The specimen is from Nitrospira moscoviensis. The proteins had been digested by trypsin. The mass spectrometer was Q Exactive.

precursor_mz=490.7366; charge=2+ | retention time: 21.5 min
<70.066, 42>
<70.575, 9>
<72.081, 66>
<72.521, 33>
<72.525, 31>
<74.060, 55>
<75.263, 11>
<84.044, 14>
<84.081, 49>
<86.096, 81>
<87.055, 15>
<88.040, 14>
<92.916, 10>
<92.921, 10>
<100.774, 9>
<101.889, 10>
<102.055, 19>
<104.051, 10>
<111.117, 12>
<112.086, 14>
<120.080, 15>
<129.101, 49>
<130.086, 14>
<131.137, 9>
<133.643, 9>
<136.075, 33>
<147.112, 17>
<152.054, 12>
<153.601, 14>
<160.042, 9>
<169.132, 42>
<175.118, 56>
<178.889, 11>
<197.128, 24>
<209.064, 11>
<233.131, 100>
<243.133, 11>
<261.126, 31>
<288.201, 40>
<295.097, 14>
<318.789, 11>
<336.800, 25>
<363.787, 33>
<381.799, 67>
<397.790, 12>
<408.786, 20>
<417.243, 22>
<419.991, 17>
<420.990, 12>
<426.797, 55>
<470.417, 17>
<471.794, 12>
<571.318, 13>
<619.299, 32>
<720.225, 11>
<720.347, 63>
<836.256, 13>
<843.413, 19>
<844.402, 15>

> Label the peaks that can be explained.
y_1 175.118; y_2 288.201; y_3 417.243; y_5 619.299; y_6 720.347; b_2 261.126; b_2-CH4SO 197.128; a_2 233.131; immonium T 74.060; immonium E-H2O 84.044; immonium L/I 86.096; immonium D 88.040; immonium E 102.055; immonium M 104.051; immonium R-NH3 112.086

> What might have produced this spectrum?
M(ox)LTSDEIR
Confidence: firm
Alternatives: none close

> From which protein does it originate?
DNA gyrase subunit B (gyrB, A0A0K2G792), residues 469 to 476.

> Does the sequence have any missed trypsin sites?
Count: 0.